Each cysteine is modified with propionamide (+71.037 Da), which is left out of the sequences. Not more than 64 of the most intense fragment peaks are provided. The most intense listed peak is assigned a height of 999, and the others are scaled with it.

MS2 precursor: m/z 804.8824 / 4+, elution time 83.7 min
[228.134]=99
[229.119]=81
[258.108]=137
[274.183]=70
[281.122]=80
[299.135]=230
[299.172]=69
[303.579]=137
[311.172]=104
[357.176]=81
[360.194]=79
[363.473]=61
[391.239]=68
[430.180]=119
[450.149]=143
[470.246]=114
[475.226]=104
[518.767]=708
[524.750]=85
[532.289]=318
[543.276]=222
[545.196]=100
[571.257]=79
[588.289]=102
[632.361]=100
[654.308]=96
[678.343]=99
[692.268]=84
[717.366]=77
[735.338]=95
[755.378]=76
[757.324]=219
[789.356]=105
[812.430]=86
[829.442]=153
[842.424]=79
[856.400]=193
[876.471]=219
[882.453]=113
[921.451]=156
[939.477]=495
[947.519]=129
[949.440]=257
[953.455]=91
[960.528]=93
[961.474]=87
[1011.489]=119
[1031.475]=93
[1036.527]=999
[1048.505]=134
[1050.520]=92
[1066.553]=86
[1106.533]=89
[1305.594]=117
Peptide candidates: {"NPVNYFAE[Methyl]VEQLAFDPSNMPPGIEPSPDK": "about even"}
Assignments: int. VE 229.119, int. EQ 258.108, int. PSN-H2O 281.122, int. PSN 299.135, b(3) 311.172, int. VEQ 357.176, y(9)²⁺ 470.246, y(10)²⁺ 518.767, y(5) 543.276, b(5)-NH3 571.257, y(6)-H2O 654.308, b(6) 735.338, b(7)-NH3 789.356, y(8) 842.424, y(9)-H2O 921.451, y(9) 939.477, b(8) 949.440, y(19)-H2O²⁺ 1011.489, b(9)-NH3 1031.475, y(10) 1036.527, b(9) 1048.505, b(11) 1305.594

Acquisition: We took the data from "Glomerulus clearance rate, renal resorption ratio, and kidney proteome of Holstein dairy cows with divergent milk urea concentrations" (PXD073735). Sample from Bos taurus. Experimental condition: strain: German Holstein; material: kidney cortex and medulla; medium: total mixed ration, 15% crude protein. The digesting enzyme was trypsin. These spectra were measured on Q Exactive HF.